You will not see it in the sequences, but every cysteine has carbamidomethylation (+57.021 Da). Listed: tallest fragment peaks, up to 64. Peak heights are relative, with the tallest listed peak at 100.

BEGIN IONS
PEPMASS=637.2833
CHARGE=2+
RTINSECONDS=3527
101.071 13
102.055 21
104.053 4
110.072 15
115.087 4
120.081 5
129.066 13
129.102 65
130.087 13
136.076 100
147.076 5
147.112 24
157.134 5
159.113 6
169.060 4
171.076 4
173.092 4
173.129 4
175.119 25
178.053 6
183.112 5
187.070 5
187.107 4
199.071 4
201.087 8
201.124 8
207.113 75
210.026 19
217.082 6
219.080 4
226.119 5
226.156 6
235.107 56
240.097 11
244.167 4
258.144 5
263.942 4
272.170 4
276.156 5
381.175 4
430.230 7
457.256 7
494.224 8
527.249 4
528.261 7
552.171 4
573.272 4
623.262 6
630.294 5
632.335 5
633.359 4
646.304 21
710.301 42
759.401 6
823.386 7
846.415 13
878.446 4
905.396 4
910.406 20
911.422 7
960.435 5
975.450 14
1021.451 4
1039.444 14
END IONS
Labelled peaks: 102.055 = E immonium, 104.053 = M immonium, 129.102 = y1-H2O, 130.087 = y1-NH3, 136.076 = Y immonium, 147.112 = y1, 173.092 = internal AE-CO, 173.129 = internal SL-CO, 183.112 = internal SL-H2O, 199.071 = internal ES-H2O, 201.087 = internal AE, 201.124 = internal SL, 207.113 = a2, 217.082 = internal ES, 219.080 = internal AM(ox), 235.107 = b2, 258.144 = y2-H2O, 276.156 = y2, 430.230 = y4-CH4SO, 494.224 = y4, 623.262 = y5, 646.304 = y6-CH4SO, 710.301 = y6, 823.386 = y7, 846.415 = y8-CH4SO, 910.406 = y8, 1021.451 = y9-H2O, 1039.444 = y9
Leading candidate: YAESLSEAM(ox)EK
Posterior probability: 99%
Modifications: oxidation on M9
Chemical formula: C53H84N12O22S
Share of listed intensity explained: 69%
Species: Homo sapiens
Order not shown by the fragments: Y1-A2, A8-M9

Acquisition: Taxon: Homo sapiens. Conditions of this sample: strain: primary erythroid progenitor (CFU-E) cells; material: whole cell lysate; clinical group: healthy donor; treatment: unstimulated, growth factor deprived; method: label-free LC-MS/MS, Q Exactive. Enzyme: trypsin. Dissociation method: HCD.